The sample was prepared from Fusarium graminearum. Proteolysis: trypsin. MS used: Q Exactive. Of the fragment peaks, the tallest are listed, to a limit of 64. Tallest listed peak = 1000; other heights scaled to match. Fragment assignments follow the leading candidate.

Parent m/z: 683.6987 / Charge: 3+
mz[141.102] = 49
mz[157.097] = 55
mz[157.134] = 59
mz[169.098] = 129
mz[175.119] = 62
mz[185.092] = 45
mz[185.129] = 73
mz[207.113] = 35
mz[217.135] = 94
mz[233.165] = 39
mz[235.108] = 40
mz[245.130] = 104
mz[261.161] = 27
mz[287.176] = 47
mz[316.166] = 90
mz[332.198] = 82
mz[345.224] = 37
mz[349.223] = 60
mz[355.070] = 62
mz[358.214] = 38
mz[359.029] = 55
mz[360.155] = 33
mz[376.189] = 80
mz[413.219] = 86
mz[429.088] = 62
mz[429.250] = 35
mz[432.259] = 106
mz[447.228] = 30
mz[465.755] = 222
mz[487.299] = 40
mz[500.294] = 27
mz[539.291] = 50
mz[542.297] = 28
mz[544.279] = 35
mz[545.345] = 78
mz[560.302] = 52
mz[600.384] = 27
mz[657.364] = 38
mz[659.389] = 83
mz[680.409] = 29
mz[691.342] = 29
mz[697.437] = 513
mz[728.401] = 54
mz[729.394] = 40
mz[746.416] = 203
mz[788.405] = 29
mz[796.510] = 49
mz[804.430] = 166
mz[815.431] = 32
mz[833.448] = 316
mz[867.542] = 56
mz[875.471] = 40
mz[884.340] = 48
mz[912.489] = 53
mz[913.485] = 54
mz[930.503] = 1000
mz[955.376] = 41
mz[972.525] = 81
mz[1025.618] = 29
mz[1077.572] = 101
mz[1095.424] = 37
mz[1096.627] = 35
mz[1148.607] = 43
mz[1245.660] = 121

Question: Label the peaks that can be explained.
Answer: y(1) 175.119; y(3) 345.224; y(4) 432.259; y(5) 545.345; y(6) 659.389; y(7) 746.416; y(8) 833.448; y(9) 930.503; y(9)^2 465.755; y(10) 1077.572; y(10)^2 539.291; y(11) 1148.607; y(12) 1245.660; b(2) 185.129; b(3) 332.198; b(5) 560.302; b(6) 657.364; b(7) 804.430; b(9) 972.525; y(7)-H2O 728.401; y(7)-NH3 729.394; y(8)-H2O 815.431; y(9)-H2O 912.489; y(9)-NH3 913.485; b(5)-H2O 542.297; a(2) 157.134; internal-PA-CO 141.102; internal-PS-CO 157.097; internal-PA 169.098; internal-PS 185.092; internal-PF-CO 217.135; internal-FL-CO 233.165; internal-PF 245.130; internal-FL 261.161; internal-FPA 316.166; internal-DPF 360.155; internal-FLD 376.189; internal-PFPA 413.219; internal-AFLD 447.228

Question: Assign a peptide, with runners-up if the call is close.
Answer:
- LAFLDPFPAFPSSNLSGLR [confident, 99%]

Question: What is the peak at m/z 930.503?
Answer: m/z 930.503 is assigned as y(9), that is, the last 9 residues (PSSNLSGLR), charge 1+.

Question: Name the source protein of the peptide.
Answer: Nuclear pore complex protein Nup85 (FUG_LOCUS35099, A0A4E9DLM9, Gibberella zeae), residues 1668 to 1686.